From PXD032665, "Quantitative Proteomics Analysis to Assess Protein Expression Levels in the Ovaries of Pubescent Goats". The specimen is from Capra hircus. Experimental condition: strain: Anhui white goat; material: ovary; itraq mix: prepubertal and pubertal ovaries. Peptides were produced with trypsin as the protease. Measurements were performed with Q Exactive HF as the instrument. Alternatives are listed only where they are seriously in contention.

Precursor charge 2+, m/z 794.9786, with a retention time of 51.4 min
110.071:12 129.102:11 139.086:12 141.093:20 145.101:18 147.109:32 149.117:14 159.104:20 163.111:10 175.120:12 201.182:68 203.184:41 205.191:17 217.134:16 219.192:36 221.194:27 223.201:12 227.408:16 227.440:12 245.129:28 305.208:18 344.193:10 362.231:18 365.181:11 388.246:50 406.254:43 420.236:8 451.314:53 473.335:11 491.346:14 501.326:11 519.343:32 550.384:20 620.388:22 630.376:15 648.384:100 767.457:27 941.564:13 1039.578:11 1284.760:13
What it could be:
#1 [iTRAQ8plex]-TLEFPFVK[iTRAQ8plex] 0.98
Formula: C63[13C]14H121N15[15N]2O18
Explained intensity: 39%
Bonds covered: 5 of 7
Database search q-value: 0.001
Neutral mass: 1587.943 Da
Order taken from the database: F4-F6
Explained peaks: 648.38 b3; 451.31 y1; 406.25 b1; 519.34 b2; 620.39 a3; 550.38 y2; 305.21 intact tag; 630.38 b3-H2O; 491.35 a2; 941.56 y5; 501.33 b2-H2O; 1039.58 b6; 344.19 PFV internal